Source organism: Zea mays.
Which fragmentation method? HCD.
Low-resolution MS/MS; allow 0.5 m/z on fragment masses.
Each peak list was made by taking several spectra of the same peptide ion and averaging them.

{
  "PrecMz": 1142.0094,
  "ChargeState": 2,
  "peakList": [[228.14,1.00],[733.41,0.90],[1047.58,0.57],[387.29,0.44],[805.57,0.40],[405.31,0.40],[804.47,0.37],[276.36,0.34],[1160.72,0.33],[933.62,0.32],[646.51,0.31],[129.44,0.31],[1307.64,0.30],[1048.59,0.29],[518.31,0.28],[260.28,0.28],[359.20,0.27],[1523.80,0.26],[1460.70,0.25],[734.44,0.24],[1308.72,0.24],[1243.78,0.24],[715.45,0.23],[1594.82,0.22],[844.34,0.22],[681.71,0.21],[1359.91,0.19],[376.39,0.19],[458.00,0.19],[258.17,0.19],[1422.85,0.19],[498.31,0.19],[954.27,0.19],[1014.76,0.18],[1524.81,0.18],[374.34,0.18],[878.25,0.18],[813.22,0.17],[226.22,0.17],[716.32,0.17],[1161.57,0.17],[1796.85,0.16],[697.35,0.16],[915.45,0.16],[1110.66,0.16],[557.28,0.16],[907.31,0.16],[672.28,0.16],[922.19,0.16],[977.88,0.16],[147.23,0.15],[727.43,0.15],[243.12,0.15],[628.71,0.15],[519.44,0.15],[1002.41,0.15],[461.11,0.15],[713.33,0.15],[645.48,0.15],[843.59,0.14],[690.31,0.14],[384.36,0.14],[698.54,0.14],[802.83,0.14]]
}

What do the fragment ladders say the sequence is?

The precursor has m/z 1142.0094 and charge 2+, which gives a neutral mass of 2282.004 Da.

Series: y; read from: C-terminus; start: water plus a proton (19.018):
y1 147.23: +128.21 = K/Q
y2 276.36: +129.13 = E
y3 405.31: +128.95 = E
y4 518.31: +113.00 = L/I
y5 646.51: +128.20 = K/Q
y6 733.41: +86.90 = S
y7 804.47: +71.06 = A
y8 933.62: +129.15 = E
y9 1047.58: +113.96 = N
y10 1160.72: +113.14 = L/I
y11 1307.64: +146.92 = possibly F, or M(+15.99)
y12 1422.85: +115.21 = D
y13 1523.80: +100.95 = T
y14 1594.82: +71.02 = A
y16 1796.85: +202.03 = tentatively A + M, or C + V, or D + S, or T + T, order unknown
End of the y ladder to MH+: 486.16 = a stretch of undetermined residues

Starting from a proton (1.007), the b series reads from the N-terminus:
b2 228.14: +227.13 = tentatively A + R, or K/Q + V, or L/I + N, order unknown
b3 359.20: +131.06 = M

Joining the ladders at b 359.20 and y 1796.85: 127.97 = K/Q

What the steps support is (227.13 Da)M(K/Q)(202.03 Da)ATD(146.92 Da)LNEAS(K/Q)LEE(K/Q); they leave the rest open. Leu and Ile weigh the same, so both are written L.

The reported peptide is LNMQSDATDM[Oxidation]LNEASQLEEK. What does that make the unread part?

- LN: calculated 227.127, observed 227.13
- SD: calculated 202.059, observed 202.03
- M[Oxidation]: calculated 147.035, observed 146.92
The whole peptide comes to 2282.004 Da, against 2282.004 measured.

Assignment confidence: 99%
Fragment annotation:
y1: 147.23
b2: 228.14
y2-H2O: 258.17
y2: 276.36
b3: 359.20
y3-H2O: 387.29
y3: 405.31
y4: 518.31
b5-NH3: 557.28
y5: 646.51
b6-NH3: 672.28
y6-H2O: 715.45
y6: 733.41
y6 13C: 734.44
y7: 804.47
b8-H2O: 843.59
b8-NH3: 844.34
y8-H2O: 915.45
y8: 933.62
y9: 1047.58
y9 13C: 1048.59
y10: 1160.72
y10 13C: 1161.57
y11: 1307.64
y11 13C: 1308.72
y12: 1422.85
y13: 1523.80
y13 13C: 1524.81
y14: 1594.82
y16: 1796.85